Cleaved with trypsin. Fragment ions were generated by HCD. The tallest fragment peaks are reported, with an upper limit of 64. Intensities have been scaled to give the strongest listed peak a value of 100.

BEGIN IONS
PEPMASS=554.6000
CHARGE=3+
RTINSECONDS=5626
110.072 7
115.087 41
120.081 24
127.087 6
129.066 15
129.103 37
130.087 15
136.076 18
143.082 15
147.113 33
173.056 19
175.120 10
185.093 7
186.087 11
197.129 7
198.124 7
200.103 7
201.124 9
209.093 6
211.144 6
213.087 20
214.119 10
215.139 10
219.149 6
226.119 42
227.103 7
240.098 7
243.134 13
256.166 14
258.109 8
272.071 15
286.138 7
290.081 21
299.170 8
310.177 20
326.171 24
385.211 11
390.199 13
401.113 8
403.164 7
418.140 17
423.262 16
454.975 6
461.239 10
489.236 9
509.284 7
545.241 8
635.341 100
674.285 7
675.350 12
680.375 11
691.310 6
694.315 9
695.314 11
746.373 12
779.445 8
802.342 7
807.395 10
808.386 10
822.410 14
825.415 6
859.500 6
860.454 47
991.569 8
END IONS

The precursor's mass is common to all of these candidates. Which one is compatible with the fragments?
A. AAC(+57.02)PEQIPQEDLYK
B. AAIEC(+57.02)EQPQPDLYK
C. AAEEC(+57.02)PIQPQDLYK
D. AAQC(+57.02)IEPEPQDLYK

The peptide is AAIEC(+57.02)EQPQPDLYK (B).

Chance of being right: 99%
Identified fragments:
a2 115.09
y1-18 129.10
y1-17 130.09
immonium Y 136.08
b2 143.08
y1 147.11
int PD-28 185.09
int QP-28 198.12
int PD 213.09
int IE-28 215.14
int QP 226.12
int EQ-18 240.10
int IE 243.13
b3 256.17
int EQ 258.11
int EC(+57.02)-18 272.07
int EC(+57.02) 290.08
y2 310.18
int PDL 326.17
b4 385.21
int IEC(+57.02) 403.16
int C(+57.02)EQ 418.14
y3 423.26
int PDLY 489.24
b5 545.24
y5 635.34
b6 674.29
y6-17 746.37
b7 802.34
y7 860.45